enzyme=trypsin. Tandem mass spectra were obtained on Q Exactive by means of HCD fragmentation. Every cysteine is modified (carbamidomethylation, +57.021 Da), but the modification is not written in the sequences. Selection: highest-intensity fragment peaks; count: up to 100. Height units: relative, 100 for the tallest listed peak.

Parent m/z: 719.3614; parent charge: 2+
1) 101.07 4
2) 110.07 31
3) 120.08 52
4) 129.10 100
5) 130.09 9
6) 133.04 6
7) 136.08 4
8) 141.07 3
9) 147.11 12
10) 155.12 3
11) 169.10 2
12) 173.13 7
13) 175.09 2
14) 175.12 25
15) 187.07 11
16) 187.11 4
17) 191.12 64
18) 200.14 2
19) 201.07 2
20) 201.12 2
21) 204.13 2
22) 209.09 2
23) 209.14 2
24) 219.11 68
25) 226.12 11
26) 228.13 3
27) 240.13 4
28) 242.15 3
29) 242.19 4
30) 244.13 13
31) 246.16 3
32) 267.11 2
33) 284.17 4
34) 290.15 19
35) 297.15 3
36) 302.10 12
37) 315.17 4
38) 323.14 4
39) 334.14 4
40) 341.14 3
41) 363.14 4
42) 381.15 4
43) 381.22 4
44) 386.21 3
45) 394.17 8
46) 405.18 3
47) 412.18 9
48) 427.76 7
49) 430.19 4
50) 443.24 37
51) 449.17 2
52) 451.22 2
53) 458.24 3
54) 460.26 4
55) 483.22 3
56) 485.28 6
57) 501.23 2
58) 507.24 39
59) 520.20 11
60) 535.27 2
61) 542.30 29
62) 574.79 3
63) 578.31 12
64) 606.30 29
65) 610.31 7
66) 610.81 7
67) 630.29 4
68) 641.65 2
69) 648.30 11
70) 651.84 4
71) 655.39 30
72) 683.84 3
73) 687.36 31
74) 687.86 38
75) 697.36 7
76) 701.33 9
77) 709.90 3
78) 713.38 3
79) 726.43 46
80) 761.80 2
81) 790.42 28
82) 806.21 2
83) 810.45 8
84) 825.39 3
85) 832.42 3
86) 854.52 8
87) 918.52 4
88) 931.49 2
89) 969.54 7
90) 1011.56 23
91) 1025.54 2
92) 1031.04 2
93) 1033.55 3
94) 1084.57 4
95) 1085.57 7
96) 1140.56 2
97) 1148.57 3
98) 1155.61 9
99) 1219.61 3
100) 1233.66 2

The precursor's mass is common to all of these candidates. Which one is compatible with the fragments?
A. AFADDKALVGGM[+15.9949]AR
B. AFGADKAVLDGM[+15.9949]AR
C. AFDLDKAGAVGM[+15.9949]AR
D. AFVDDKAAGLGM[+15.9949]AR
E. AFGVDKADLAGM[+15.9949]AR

Answer A: AFADDKALVGGM[+15.9949]AR.

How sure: 99%
Explained peaks:
- 120.08: imm F
- 175.12: y(1)
- 191.12: a(2)
- 219.11: b(2)
- 246.16: y(2)
- 290.15: b(3)
- 302.10: internal-ADD
- 315.17: internal-DKA
- 334.14: internal-FAD
- 386.21: y(4)-CH4SO
- 405.18: b(4)
- 430.19: internal-ADDK
- 443.24: y(5)-CH4SO
- 449.17: internal-FADD
- 507.24: y(5)
- 520.20: b(5)
- 542.30: y(6)-CH4SO
- 574.79: y(11)²⁺
- 578.31: y(12)-CH4SO²⁺
- 606.30: y(6)
- 610.31: y(12)²⁺
- 610.81: y(12)²⁺+i
- 630.29: b(6)-H2O
- 648.30: b(6)
- 651.84: y(13)-CH4SO²⁺
- 655.39: y(7)-CH4SO
- 683.84: y(13)²⁺
- 687.36: p-CH4SO²⁺
- 687.86: p-CH4SO²⁺+i
- 701.33: b(7)-H2O
- 726.43: y(8)-CH4SO
- 790.42: y(8)
- 832.42: b(8)
- 854.52: y(9)-CH4SO
- 918.52: y(9)
- 931.49: b(9)
- 969.54: y(10)-CH4SO
- 1033.55: y(10)
- 1084.57: y(11)-CH4SO
- 1148.57: y(11)
- 1155.61: y(12)-CH4SO
- 1219.61: y(12)